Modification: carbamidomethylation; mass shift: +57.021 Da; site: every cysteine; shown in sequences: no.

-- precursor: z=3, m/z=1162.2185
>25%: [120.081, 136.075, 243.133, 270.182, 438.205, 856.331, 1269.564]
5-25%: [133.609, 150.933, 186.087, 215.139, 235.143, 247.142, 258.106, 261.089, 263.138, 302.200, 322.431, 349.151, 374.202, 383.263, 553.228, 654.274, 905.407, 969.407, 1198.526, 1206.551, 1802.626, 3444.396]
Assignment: IEMEVNKVNAEEQEIGGVFVATQLSDTDM[Oxidation]GSK - good, 90%
PTMs: oxidation on M29
Precursor mass error: -1.4 ppm
Explained intensity: 39%
Bond coverage: 8 of 31
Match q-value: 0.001
Measured neutral mass: 3483.634 Da
Ions assigned: 120.081 = immonium F; 215.139 = a2; 243.133 = b2; 374.202 = y4-64; 438.205 = y4; 553.228 = y5; 654.274 = y6; 856.331 = y8; 969.407 = y9; 1198.526 = y11; 1269.564 = y12

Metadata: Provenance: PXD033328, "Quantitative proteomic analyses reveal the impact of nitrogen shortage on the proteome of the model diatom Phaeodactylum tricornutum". Sample origin: Phaeodactylum tricornutum. Experimental condition: strain: Pt1 CCMP2561; material: cells; time: 7 days. Protease: trypsin. Measured on Q Exactive HF (HCD).